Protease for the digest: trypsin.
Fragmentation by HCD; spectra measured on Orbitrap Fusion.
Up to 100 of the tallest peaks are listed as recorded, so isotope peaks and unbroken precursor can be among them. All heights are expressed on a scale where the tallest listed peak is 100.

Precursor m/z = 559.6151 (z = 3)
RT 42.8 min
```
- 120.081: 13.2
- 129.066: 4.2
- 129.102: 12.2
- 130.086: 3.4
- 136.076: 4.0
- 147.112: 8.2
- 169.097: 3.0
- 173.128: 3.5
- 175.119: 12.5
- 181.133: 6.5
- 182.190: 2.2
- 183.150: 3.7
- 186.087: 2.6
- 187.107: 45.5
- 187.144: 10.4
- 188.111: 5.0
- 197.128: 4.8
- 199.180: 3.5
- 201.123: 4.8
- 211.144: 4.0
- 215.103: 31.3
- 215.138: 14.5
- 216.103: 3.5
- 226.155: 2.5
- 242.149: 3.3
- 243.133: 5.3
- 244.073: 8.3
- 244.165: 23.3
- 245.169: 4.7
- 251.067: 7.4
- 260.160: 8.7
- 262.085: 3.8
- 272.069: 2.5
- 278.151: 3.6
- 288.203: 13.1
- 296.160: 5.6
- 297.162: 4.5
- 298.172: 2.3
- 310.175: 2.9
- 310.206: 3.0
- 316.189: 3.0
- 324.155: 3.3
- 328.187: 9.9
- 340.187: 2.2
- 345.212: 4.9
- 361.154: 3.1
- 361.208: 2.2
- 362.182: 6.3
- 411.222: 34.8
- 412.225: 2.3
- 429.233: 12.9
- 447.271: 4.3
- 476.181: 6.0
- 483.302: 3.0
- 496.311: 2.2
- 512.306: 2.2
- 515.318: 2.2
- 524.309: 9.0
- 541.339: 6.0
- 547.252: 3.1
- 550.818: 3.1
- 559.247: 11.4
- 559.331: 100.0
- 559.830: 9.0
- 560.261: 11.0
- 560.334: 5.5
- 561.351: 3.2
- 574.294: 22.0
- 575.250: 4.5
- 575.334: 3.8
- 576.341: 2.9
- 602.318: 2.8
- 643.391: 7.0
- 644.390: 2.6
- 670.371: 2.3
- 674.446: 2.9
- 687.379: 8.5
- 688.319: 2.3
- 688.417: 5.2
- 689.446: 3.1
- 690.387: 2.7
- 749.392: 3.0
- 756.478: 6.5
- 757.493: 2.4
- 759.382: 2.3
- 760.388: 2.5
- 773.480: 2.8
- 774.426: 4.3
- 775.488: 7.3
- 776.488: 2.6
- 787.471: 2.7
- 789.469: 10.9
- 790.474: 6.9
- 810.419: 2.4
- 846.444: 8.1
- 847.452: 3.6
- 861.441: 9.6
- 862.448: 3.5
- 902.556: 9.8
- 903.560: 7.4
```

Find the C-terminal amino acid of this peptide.
Arginine, symbol R.

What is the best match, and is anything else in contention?
DVNM[Oxidation]VLQSSLGNDLR - 0.99

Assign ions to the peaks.
187.107 → a2+
215.103 → b2+
574.294 → y5+
288.203 → y2+
175.119 → y1+
861.441 → y8+
687.379 → y6+
476.181 → b4+
188.111 → a2+ isotope
575.250 → b5+
862.448 → y8+ isotope
361.154 → int VNM[Oxidation]
547.252 → a5+

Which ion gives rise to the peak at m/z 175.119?
m/z 175.119 is y1+: the last residue (R), charge 1+.